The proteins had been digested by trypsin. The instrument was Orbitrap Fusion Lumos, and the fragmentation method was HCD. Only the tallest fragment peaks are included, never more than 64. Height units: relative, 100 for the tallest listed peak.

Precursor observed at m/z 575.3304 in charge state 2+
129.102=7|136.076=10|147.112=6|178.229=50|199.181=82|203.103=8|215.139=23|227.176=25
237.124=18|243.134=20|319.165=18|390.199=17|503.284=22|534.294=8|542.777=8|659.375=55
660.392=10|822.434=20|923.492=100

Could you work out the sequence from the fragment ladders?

Given a precursor m/z of 575.3304 and a charge of 2+, the neutral mass equals 1148.646 Da.

y series, read from the C-terminus, beginning at water plus a proton (19.018):
y1 147.112: +128.094 = K
y3 319.165: +172.053 = a gap that could be D + G
y4 390.199: +71.034 = A
y5 503.284: +113.085 = L/I
y 659.375: +156.091 = a gap that could be R, or G + V
y 822.434: +163.059 = Y
y 923.492: +101.058 = T
The whole peptide (MH+) lies 226.16 above the last y ion, matching tentatively L/I + L/I

The steps fix (226.16 Da)TY(156.091 Da)LA(172.053 Da)K, where a mass stands for residues that they leave open. Leu and Ile weigh the same, so both are written L.

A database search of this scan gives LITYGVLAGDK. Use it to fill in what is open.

LI weighs 226.168, for the gap of 226.16.
GV weighs 156.090, for the gap of 156.091.
GD weighs 172.048, for the gap of 172.053.
The whole peptide comes to 1148.644 Da, against 1148.646 measured.

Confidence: confident
Annotated peaks: 147.112: y1; 319.165: y3; 390.199: y4; 503.284: y5; 659.375: y7; 822.434: y8; 923.492: y9; 227.176: b2; 129.102: y1-H2O; 199.181: a2; 215.139: internal-IT; 136.076: imm(Y)